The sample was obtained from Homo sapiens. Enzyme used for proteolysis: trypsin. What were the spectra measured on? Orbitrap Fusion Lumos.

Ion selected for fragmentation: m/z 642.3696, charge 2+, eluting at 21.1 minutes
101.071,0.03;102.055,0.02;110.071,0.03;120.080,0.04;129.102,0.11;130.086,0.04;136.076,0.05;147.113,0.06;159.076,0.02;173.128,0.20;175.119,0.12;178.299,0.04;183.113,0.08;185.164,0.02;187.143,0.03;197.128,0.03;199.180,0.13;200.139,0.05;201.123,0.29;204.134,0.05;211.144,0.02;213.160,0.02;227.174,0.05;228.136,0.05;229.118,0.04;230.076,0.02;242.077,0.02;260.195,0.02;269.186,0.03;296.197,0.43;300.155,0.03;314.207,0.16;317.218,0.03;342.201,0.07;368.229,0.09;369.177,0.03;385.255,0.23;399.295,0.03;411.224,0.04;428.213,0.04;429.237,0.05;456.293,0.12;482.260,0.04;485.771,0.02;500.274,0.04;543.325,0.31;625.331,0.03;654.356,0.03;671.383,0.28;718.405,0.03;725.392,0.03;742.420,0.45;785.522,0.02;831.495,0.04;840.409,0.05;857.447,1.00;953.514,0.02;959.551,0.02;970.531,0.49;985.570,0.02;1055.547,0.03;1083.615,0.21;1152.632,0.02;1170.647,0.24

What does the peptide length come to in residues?
Residues: 12.

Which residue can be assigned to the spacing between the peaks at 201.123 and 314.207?
Spacing 113.084 -> leucine or isoleucine (L/I), residue mass 113.084.

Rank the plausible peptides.
ISLLDAQSAPLR
Match probability: 0.99

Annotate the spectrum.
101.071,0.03 imm(Q);102.055,0.02 ?;110.071,0.03 ?;120.080,0.04 ?;129.102,0.11 ?;130.086,0.04 ?;136.076,0.05 ?;147.113,0.06 ?;159.076,0.02 int. SA;173.128,0.20 a2;175.119,0.12 y1;178.299,0.04 ?;183.113,0.08 b2-H2O;185.164,0.02 ?;187.143,0.03 ?;197.128,0.03 ?;199.180,0.13 int. LL-CO;200.139,0.05 ?;201.123,0.29 b2;204.134,0.05 ?;211.144,0.02 int. PL;213.160,0.02 ?;227.174,0.05 int. LL;228.136,0.05 ?;229.118,0.04 int. LD;230.076,0.02 ?;242.077,0.02 ?;260.195,0.02 ?;269.186,0.03 ?;296.197,0.43 b3-H2O;300.155,0.03 int. LDA;314.207,0.16 b3;317.218,0.03 ?;342.201,0.07 int. LLD;368.229,0.09 y3-NH3;369.177,0.03 ?;385.255,0.23 y3;399.295,0.03 ?;411.224,0.04 ?;428.213,0.04 int. LDAQ;429.237,0.05 int. SLLD;456.293,0.12 y4;482.260,0.04 ?;485.771,0.02 y9++;500.274,0.04 ?;543.325,0.31 y5;625.331,0.03 ?;654.356,0.03 y6-NH3;671.383,0.28 y6;718.405,0.03 ?;725.392,0.03 y7-NH3;742.420,0.45 y7;785.522,0.02 ?;831.495,0.04 ?;840.409,0.05 ?;857.447,1.00 y8;953.514,0.02 y9-NH3;959.551,0.02 ?;970.531,0.49 y9;985.570,0.02 ?;1055.547,0.03 ?;1083.615,0.21 y10;1152.632,0.02 y11-H2O;1170.647,0.24 y11